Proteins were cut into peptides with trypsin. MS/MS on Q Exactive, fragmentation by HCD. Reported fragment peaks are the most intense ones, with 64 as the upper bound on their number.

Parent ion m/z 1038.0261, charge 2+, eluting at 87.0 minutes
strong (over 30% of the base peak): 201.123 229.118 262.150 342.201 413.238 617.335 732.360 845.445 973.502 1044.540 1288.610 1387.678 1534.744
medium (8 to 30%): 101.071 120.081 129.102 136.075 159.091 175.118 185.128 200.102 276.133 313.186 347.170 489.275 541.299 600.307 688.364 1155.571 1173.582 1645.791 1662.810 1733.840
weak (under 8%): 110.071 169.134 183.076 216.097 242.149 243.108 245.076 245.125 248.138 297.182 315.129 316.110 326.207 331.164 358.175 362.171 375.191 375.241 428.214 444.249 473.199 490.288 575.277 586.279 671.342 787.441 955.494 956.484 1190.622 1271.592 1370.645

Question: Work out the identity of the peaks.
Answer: 175.118 = y1 +R | 262.150 = y2 +S | 489.275 = y4 +NI | 617.335 = y5 +Q | 732.360 = y6 +D | 845.445 = y7 +L | 973.502 = y8 +Q | 1044.540 = y9 +A | 1173.582 = y10 +E | 1288.610 = y11 +D | 1387.678 = y12 +V | 1534.744 = y13 +F | 1662.810 = y14 +Q | 1733.840 = y15 +A | 229.118 = b2 +DL | 342.201 = b3 +L | 413.238 = b4 +A | 541.299 = b5 +Q | 688.364 = b6 +F | 245.125 = y2-NH3 | 600.307 = y5-NH3 | 955.494 = y8-H2O | 956.484 = y8-NH3 | 1155.571 = y10-H2O | 1271.592 = y11-NH3 | 1370.645 = y12-NH3 | 1645.791 = y14-NH3 | 671.342 = b6-NH3 | 201.123 = a2 | 185.128 = internal LA | 200.102 = internal AQ | 242.149 = internal QL | 243.108 = internal QN | 245.076 = internal DE | 248.138 = internal QF-CO | 276.133 = internal QF | 313.186 = internal LAQ | 347.170 = internal AQF | 362.171 = internal FVD | 428.214 = internal AQLD | 101.071 = immonium Q | 120.081 = immonium F

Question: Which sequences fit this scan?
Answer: DLLAQFVDEAQLDQNISR
Confidence: confident